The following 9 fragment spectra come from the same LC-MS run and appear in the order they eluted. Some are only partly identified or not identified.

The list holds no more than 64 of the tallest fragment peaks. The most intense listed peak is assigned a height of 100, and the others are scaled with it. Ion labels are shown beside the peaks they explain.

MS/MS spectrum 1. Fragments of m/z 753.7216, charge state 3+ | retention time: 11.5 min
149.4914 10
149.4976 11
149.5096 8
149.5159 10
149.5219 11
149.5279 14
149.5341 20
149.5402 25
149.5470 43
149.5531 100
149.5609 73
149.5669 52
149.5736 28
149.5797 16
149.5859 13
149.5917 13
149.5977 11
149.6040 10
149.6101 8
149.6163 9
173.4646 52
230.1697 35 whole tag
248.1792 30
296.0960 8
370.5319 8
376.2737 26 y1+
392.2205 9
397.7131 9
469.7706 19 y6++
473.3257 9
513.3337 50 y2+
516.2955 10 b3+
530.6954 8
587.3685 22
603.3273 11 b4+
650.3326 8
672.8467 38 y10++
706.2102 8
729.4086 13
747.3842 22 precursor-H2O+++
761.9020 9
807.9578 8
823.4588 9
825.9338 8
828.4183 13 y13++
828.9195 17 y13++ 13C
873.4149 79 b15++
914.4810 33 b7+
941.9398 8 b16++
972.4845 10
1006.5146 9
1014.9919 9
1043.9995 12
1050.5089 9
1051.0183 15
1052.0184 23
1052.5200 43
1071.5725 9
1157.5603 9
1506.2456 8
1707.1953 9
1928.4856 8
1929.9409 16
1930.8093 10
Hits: {"(tmt)-SAQSPVDYAGDRGPDHK(tmt) at M+1": "80%", "something else": "20%"}

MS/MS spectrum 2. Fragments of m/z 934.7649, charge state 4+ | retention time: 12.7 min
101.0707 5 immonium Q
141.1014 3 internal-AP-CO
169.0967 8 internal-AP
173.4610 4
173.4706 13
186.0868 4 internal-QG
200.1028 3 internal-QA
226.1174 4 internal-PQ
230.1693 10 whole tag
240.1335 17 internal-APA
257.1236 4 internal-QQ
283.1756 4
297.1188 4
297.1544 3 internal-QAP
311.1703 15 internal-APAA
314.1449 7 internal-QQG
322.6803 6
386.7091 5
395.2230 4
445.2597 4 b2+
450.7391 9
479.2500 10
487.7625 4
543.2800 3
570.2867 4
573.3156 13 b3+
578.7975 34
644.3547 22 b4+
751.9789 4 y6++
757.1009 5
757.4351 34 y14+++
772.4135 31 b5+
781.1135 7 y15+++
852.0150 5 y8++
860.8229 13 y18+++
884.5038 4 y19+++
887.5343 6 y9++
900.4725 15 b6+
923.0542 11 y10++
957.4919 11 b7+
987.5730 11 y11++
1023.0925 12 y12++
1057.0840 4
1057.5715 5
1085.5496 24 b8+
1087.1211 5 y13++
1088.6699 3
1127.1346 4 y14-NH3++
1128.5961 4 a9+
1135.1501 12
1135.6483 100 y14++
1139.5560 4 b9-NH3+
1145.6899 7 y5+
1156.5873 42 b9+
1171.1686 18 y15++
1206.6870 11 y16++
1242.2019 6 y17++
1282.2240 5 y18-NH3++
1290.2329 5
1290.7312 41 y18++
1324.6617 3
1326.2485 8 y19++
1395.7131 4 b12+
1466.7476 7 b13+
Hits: {"(tmt)-SQQAQQGQAPAAAPQAEAAAEK(tmt)PK(tmt)E(cam)EK(tmt)": "35%", "(tmt)-SQQAQQGQAPAAAPQAEAAAEK(tmt)PK(tmt)EE(cam)K(tmt)": "35%", "something else": "30%"}
The doubt is over which residue is modified.

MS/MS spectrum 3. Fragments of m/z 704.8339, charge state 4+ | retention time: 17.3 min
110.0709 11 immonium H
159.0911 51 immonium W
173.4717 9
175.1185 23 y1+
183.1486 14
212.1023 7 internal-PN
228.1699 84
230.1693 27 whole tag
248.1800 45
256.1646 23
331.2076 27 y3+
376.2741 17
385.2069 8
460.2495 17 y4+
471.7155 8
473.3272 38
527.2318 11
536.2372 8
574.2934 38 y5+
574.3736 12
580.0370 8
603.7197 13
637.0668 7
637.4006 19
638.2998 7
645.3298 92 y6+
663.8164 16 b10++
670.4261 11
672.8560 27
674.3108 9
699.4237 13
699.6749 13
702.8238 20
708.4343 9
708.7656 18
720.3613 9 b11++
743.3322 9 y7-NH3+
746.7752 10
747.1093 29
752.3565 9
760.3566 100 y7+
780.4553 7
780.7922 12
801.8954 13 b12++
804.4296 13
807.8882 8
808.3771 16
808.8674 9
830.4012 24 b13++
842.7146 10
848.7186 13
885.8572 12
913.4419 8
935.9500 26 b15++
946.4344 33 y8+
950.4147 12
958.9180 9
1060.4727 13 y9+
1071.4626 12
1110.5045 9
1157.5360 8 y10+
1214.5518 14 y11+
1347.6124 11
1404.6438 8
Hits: {"(tmt)-VVEGGVH(cam)C(cam)SDLYGPNWDANEGVR": "55%", "(tmt)-VVEGGVHC(cam)SD(cam)LYGPNWDANEGVR": "10%", "(tmt)-VVE(cam)GGVHC(cam)SDLYGPNWDANEGVR": "10%", "something else": "25%"}
The doubt is over which residue is modified.

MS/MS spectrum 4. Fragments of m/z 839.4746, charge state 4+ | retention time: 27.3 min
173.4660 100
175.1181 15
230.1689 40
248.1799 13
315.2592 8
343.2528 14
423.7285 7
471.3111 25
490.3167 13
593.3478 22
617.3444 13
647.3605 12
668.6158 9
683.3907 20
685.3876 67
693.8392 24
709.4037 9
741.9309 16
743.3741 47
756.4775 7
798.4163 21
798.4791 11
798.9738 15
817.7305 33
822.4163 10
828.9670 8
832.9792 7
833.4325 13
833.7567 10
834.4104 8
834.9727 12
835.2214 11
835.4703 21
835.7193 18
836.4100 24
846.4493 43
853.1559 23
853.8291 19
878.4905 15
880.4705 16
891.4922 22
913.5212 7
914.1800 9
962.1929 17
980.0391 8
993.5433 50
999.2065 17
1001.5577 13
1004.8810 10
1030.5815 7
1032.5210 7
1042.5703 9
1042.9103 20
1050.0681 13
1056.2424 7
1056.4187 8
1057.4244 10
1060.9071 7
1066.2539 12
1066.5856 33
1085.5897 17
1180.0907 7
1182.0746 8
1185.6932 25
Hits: none found

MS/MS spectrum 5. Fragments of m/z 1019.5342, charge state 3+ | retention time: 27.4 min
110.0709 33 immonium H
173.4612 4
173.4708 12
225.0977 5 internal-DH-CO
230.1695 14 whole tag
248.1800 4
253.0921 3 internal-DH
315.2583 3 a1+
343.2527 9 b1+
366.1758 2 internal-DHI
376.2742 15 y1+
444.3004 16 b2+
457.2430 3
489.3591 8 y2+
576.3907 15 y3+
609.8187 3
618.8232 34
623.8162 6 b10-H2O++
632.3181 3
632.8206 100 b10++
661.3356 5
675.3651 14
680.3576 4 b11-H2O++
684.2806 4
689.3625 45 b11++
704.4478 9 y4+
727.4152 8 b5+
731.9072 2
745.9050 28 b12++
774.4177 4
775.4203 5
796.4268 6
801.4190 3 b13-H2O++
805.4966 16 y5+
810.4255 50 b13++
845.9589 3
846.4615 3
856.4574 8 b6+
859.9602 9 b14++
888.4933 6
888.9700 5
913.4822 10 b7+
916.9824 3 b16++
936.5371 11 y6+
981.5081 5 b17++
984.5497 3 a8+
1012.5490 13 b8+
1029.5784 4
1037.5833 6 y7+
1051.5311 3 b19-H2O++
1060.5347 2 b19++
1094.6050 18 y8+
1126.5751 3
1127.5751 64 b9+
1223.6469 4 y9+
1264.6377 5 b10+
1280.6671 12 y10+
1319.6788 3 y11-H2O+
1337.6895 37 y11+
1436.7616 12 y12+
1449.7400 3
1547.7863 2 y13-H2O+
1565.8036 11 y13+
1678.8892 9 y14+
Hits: {"(tmt)-LTPGEEGVDHIIEVGGEGTMTQSLK(tmt) at M+1": "99%"}
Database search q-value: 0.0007 | Source protein: Alcohol dehydrogenase-like protein (CTHT_0049370, G0SB93)

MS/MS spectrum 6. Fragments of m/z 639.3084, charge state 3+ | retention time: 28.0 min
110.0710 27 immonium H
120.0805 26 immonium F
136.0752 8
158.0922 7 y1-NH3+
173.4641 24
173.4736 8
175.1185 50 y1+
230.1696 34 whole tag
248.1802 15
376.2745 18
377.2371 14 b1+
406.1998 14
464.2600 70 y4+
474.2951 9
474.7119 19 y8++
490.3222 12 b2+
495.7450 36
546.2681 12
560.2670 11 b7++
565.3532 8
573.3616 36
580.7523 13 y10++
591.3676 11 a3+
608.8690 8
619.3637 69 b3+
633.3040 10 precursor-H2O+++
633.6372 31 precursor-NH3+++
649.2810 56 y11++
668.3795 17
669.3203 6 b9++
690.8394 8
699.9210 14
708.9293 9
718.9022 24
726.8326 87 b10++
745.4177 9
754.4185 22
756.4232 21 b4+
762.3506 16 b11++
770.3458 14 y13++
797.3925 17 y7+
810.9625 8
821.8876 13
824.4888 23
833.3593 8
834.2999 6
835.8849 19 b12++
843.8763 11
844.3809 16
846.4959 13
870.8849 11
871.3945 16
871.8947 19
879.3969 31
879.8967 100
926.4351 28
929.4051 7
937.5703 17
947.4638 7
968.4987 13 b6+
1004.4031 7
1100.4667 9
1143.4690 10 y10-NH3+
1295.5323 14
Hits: {"(tmt)-FLEHPDEFADAFAR plus a sodium ion in place of a proton (+21.982 Da), site not determined": "90%"}
Source protein: Catalase-peroxidase (katG, G0SFS6)

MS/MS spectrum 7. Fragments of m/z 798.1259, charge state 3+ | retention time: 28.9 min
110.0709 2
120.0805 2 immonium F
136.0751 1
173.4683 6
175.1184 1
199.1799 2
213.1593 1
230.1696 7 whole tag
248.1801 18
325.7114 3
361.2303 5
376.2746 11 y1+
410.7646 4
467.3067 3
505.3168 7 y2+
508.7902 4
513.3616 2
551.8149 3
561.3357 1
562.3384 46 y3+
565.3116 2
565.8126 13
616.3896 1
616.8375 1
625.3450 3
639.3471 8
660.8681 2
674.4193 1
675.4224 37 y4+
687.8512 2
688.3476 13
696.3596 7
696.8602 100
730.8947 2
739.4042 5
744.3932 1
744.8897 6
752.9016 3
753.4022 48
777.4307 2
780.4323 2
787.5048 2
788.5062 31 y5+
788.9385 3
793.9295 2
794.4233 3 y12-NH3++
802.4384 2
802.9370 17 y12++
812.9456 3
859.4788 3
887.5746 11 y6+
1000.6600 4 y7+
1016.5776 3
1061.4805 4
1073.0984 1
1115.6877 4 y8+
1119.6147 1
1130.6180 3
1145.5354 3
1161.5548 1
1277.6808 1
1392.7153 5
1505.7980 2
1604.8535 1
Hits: {"(tmt)-ARSLENNNFDLVILGEK(tmt) at M+2": "85%", "something else": "15%"}
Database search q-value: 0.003 | Source protein: ATP synthase subunit gamma (CTHT_0057740, G0SCM3)

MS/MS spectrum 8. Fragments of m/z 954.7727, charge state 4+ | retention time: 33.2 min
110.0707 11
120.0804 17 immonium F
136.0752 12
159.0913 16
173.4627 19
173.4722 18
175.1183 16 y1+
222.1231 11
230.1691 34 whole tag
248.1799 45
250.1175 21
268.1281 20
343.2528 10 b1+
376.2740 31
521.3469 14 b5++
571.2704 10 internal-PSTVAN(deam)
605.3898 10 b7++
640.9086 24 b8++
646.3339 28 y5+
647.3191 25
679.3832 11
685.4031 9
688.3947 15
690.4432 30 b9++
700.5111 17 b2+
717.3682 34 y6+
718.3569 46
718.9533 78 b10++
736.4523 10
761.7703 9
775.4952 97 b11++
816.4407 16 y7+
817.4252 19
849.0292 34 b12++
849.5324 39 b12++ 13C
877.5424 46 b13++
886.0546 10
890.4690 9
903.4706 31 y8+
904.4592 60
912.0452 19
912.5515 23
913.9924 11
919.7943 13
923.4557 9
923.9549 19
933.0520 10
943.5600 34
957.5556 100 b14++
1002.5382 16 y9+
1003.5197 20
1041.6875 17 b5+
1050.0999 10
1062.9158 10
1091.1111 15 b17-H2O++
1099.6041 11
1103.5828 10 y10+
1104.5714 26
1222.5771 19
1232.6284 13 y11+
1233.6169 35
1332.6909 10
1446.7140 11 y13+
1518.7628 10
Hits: {"(tmt)-LK(tmt)PPFPAAVGLFGC(cam)PSTVAN(deam)VETVSVAPTIC(cam)R at M+1": "50%", "(tmt)-LK(tmt)PPFPAAVGLFGC(cam)PSTVANVETVSVAPTIC(cam)R at M+2": "40%"}
The 1 Da shift has two readings: isotope or deamidation.
Source protein: NADH dehydrogenase [ubiquinone] flavoprotein 1, mitochondrial (CTHT_0040970, G0SA46)

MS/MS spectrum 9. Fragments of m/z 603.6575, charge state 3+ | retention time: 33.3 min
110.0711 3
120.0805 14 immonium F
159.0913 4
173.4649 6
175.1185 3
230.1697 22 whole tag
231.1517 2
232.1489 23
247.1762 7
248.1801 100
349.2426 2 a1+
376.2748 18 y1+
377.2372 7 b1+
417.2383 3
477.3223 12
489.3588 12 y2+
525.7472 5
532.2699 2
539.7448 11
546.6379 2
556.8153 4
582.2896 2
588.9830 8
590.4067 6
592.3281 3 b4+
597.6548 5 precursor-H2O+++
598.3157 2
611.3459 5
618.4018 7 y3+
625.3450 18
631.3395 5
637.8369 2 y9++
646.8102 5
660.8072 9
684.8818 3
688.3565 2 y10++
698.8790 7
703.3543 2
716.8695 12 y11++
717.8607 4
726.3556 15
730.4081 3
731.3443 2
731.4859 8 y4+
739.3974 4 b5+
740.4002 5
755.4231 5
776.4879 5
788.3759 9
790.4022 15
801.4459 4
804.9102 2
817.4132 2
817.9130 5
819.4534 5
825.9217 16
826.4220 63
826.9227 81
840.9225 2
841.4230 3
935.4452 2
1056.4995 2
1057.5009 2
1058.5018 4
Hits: {"(tmt)-FGTGFMGELELK(tmt) with a sodium ion in place of a proton (+21.982 Da); the site is not settled": "75%", "something else": "25%"}

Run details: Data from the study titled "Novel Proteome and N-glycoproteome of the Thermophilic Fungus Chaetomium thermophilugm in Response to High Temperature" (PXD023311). Source organism: Thermochaetoides thermophila. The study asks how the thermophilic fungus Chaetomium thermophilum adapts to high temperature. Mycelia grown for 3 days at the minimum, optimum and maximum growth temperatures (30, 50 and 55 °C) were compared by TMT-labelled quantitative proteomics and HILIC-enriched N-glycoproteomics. Experimental condition: strain: CGMCC 3.17990; material: mycelium; medium: CCM medium; time: 3 days growth; temperature: 30, 50 and 55 °C mixed in one TMT set; fraction: 10. The proteins underwent trypsin digestion. Fragmentation by HCD; spectra measured on Q Exactive Plus.